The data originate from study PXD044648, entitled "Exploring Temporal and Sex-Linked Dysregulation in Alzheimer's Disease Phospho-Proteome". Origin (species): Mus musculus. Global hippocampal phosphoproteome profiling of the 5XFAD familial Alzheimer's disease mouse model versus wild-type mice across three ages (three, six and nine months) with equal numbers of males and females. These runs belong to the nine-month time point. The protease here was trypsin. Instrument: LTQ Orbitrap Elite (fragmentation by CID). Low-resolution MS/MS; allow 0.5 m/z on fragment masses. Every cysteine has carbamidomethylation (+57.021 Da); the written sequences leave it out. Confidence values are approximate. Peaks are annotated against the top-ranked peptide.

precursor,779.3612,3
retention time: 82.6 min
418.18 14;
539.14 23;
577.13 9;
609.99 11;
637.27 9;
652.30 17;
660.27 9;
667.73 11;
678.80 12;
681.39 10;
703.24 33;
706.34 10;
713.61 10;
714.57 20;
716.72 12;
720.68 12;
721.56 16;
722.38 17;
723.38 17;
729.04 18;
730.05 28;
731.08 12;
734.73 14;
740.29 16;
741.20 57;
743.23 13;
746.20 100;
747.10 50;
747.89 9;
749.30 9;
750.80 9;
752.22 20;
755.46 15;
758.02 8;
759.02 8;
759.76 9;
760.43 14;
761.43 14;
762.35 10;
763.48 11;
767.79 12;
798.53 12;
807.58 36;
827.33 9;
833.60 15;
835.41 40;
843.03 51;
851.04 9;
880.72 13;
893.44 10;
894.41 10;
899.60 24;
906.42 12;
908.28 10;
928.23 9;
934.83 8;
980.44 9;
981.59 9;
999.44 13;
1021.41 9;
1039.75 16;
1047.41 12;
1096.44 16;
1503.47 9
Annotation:
ion	m/z
y6+	660.27
y7+	827.33
y8+	928.23
y13++	678.80
y14++	722.38
y16++	807.58
y17++	843.03
y18++	899.60
y19++	934.83
b5+	539.14
b6+	652.30
b7+	723.38
b9+	893.44
b10+	980.44
b16++	755.46
y15-H3PO4++	730.05
b7-NH3+	706.34
y9+ or y20++	999.44
Best candidate: [Gln->pyro-Glu]-QVQEAIAGISSAAQATS[Phospho]PTDEAK - 80%; [Gln->pyro-Glu]-QVQEAIAGISSAAQATSPT[Phospho]DEAK - 10%; [Gln->pyro-Glu]-QVQEAIAGISS[Phospho]AAQATSPTDEAK - 10%
Organism: Mus musculus; Measured neutral mass: 2335.062 Da